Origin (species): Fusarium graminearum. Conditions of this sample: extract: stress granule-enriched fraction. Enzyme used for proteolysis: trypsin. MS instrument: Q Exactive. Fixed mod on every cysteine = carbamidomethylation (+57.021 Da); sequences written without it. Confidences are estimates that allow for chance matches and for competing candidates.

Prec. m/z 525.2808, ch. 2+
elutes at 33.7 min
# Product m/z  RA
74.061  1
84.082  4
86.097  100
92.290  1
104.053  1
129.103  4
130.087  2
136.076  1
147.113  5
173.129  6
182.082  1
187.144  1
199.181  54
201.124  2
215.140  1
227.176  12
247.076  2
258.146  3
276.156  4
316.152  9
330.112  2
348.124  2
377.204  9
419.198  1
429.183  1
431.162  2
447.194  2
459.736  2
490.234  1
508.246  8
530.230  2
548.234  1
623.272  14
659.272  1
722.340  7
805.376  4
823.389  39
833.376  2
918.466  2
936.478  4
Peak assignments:
m/z 74.061: Imm-T
m/z 84.082: Imm-K-NH3
m/z 86.097: Imm-L/I
m/z 104.053: Imm-M
m/z 129.103: y1-H2O
m/z 130.087: y1-NH3
m/z 147.113: y1
m/z 173.129: internal TV-CO
m/z 187.144: internal IT-CO
m/z 199.181: a2
m/z 201.124: internal TV
m/z 215.140: internal IT
m/z 227.176: b2
m/z 247.076: internal DM
m/z 258.146: y2-H2O
m/z 276.156: y2
m/z 316.152: internal TVD
m/z 330.112: internal DMT-H2O
m/z 348.124: internal DMT
m/z 377.204: y3
m/z 447.194: internal TVDM
m/z 459.736: y8-H2O++
m/z 490.234: y4-H2O
m/z 508.246: y4
m/z 623.272: y5
m/z 722.340: y6
m/z 805.376: y7-H2O
m/z 823.389: y7
m/z 918.466: y8-H2O
m/z 936.478: y8
Peptide call: IITVDMTEK
Confidence: 0.99
Not ruled out: -
Calculated monoisotopic mass: 1048.5474 Da; Intensity explained: 96%; Source protein: Ribosomal protein/NADH dehydrogenase domain-containing protein (FUG_LOCUS356263, A0A2H3FWR2); Position in protein: 87-95; Organism: Gibberella zeae; Precursor neutral mass: 1048.547 Da; Stretches of unproven order: none